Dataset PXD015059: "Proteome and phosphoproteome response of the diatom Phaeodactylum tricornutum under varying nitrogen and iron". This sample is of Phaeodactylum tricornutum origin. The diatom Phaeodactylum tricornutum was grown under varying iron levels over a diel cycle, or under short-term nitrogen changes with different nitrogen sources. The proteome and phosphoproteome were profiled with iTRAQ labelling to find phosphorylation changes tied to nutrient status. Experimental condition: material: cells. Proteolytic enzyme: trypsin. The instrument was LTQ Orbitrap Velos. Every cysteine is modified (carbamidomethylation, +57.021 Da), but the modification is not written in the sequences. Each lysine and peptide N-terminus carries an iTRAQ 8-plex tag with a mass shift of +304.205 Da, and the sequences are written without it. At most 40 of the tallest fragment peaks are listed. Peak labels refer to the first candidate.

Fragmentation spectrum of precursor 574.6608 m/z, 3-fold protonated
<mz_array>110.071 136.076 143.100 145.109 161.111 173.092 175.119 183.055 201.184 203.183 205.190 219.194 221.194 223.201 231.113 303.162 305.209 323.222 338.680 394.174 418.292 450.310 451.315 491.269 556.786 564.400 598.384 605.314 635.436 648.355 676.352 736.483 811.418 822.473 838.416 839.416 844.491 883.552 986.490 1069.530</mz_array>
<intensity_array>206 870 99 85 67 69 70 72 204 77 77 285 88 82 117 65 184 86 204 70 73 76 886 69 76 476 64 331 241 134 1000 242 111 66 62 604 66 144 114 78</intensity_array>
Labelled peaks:
451.315	y1
564.400	y2
635.436	y3
736.483	y4
883.552	y5
491.269	b2
605.314	b3
676.352	b4
839.416	b5
986.490	b6
1069.530	b7-H2O
648.355	a4
811.418	a5
173.092	TA internal
136.076	imm. Y
305.209	intact tag
Proposed peptide: GENAYFTALK (confidence 99%)
Monoisotopic mass: 1720.9609 Da; Explained intensity: 69%; Bond coverage: 8 of 9; Organism: Phaeodactylum tricornutum; Precursor neutral mass: 1720.961 Da; Residues the ladder does not order: G1-E2